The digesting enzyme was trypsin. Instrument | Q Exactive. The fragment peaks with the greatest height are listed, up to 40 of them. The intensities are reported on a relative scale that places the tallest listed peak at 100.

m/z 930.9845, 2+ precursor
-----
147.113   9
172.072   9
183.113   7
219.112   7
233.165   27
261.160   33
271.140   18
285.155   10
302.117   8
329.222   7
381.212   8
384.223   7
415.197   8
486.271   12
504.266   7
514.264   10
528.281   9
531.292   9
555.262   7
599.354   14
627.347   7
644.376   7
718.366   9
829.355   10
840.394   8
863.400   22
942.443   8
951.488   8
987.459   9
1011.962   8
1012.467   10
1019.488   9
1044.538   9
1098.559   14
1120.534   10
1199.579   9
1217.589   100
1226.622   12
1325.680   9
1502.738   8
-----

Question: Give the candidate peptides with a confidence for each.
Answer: LFVGNLPTGVTEEDLEK
Reliability: 99%

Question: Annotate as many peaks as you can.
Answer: 147.113 y1, 504.266 y4, 863.400 y7, 1019.488 y9, 1120.534 y10, 1217.589 y11, 261.160 b2, 531.292 b5, 644.376 b6, 1199.579 y11-H2O, 514.264 b5-NH3, 627.347 b6-NH3, 233.165 a2, 172.072 int(GN), 271.140 int(VGN), 285.155 int(GNL), 384.223 int(VGNL)

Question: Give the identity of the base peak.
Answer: Peak at m/z 1217.589, assigned y11: the last 11 residues (PTGVTEEDLEK), charge 1+.

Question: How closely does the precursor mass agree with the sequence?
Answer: The calculated m/z comes out at 930.9831, for an error of +1.5 ppm.